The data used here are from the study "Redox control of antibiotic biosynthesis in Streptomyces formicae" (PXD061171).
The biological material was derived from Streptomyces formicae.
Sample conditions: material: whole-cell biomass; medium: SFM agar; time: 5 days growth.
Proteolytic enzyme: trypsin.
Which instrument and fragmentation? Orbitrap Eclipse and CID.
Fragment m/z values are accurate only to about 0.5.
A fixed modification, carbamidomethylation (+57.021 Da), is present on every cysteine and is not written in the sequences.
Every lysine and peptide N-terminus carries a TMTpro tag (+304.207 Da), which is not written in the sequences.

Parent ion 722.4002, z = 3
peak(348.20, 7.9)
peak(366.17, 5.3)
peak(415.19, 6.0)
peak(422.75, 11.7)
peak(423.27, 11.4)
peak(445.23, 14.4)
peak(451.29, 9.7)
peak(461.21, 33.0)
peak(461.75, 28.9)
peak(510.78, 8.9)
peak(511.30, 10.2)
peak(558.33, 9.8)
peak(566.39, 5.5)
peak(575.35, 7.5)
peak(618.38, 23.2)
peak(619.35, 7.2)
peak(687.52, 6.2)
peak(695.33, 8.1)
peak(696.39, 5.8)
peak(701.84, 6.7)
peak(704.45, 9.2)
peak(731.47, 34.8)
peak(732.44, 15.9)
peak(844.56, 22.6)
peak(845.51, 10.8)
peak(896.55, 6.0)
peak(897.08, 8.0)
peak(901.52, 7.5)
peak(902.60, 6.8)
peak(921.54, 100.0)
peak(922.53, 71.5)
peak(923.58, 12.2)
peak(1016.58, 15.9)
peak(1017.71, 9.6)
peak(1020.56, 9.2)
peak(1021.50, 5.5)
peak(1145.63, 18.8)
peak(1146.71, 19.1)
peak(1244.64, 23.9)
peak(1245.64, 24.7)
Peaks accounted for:
445.23: y5
451.29: b6++
461.21: y9++
510.78: y10++
558.33: y6
566.39: y11-H2O++
575.35: y11++
618.38: b3
619.35: b3 M+1
695.33: y7
731.47: b4
732.44: b4 M+1
844.56: b5
845.51: b5 M+1
896.55: b14++
901.52: b6
921.54: y9
922.53: y9 M+1
1016.58: b7
1017.71: b7 M+1
1020.56: y10
1021.50: y10 M+1
1145.63: b8
1244.64: b9
Plausible peptides:
1. ALEILGDEVPEHLAAAGR (high)
Modifications: only the fixed ones | Formula: C89[13C]7H158N24[15N]2O30 | Matched intensity: 73% | Species: Streptomyces formicae | Order not shown by the fragments: A1-E3, P10-E11, A15-R18